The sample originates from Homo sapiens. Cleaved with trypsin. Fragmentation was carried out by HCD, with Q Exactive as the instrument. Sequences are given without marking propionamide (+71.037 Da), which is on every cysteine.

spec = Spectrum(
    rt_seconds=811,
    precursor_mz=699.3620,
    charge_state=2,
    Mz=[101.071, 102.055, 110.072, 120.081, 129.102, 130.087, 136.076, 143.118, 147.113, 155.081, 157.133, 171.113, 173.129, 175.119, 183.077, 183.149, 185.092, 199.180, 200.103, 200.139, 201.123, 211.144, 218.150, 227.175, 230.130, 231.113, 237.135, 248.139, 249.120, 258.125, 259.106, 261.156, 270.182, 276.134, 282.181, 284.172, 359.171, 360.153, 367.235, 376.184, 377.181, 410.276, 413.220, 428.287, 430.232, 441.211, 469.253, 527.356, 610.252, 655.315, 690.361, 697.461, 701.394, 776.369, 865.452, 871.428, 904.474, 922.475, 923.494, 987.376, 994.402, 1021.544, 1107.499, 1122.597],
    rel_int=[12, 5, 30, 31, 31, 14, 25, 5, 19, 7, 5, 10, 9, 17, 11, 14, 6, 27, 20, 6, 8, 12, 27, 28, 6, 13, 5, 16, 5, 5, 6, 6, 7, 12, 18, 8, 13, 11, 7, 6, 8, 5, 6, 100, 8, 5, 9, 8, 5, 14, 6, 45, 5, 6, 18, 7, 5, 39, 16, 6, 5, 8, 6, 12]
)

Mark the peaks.
147.113 [y1 +K], 284.172 [y2 +H], 469.253 [y5 +GGA], 655.315 [y7 +GE], 865.452 [y9 +PL], 922.475 [y10 +G], 1021.544 [y11 +V], 1122.597 [y12 +T], 276.134 [b2 +QF], 377.181 [b3 +T], 129.102 [y1-18], 130.087 [y1-17], 258.125 [b2-18], 259.106 [b2-17], 359.171 [b3-18], 360.153 [b3-17], 101.071 [a1], 248.139 [a2], 690.361 [p-18(2+)], 367.235 [int(VGPL)], 102.055 [imm(E)], 110.072 [imm(H)], 120.081 [imm(F)]

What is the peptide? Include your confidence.
QFTVGPLGEGGAHK
P(correct): 99%

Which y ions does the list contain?
y1, y2, y5, y7, y9, y10, y11 and y12.